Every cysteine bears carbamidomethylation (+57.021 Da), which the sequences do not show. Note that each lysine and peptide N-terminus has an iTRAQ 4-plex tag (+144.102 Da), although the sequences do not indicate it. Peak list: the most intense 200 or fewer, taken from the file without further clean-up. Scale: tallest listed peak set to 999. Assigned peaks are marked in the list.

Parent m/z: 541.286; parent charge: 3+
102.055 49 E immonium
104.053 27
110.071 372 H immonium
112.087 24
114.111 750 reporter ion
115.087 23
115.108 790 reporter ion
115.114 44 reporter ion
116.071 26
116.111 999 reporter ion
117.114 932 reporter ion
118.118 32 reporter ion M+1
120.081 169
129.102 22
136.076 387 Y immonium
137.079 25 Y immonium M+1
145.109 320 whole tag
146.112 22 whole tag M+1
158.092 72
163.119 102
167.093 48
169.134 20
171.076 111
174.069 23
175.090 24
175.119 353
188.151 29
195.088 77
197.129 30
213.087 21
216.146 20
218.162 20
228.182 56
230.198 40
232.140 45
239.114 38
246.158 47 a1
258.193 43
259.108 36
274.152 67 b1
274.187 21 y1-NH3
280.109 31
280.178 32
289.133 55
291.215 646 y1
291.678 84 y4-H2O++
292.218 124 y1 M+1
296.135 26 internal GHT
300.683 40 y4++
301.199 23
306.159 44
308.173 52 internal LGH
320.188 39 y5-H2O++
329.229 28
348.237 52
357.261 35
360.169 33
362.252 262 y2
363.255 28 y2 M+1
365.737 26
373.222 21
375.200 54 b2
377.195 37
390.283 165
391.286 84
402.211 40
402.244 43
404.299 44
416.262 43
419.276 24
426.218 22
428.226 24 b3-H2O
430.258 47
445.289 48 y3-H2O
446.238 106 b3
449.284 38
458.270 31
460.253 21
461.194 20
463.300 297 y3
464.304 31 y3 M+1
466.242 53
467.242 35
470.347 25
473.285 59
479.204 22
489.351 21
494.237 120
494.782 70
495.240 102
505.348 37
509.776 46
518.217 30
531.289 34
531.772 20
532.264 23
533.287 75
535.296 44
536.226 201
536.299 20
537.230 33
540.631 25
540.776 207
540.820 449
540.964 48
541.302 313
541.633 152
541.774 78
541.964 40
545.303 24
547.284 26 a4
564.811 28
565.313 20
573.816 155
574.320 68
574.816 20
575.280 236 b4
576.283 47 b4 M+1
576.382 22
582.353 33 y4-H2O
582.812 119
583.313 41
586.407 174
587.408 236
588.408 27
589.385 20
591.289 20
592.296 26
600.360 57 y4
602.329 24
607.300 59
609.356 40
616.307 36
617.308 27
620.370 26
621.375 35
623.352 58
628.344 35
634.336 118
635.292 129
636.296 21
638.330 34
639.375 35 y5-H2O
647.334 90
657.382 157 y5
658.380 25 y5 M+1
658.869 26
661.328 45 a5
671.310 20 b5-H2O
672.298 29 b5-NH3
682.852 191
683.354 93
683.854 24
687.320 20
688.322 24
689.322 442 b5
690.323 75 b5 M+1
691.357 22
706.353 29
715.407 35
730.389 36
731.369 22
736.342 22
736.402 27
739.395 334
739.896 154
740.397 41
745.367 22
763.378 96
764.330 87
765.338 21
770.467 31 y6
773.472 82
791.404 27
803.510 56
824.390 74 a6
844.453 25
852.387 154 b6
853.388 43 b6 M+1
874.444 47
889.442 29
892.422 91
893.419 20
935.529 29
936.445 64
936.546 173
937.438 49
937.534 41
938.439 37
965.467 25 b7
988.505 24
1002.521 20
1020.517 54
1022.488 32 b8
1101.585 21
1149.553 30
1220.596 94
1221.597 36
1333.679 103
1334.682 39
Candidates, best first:
#1 ETAENYLGHTAK: 99%
Elemental formula: C65[13C]6H112N18[15N]2O23
Matched intensity: 48%
Cleavages seen: 11 of 11
Protein: Stress-70 protein, mitochondrial (Hspa9, P38647)
Species: Mus musculus
Measured neutral mass: 1620.836 Da

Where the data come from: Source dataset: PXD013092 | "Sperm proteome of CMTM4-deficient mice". The sample material stems from Mus musculus. Experimental condition: material: sperm; itraq mix: Cmtm4 knockout and wild type. enzyme=trypsin. Instrument | Q Exactive.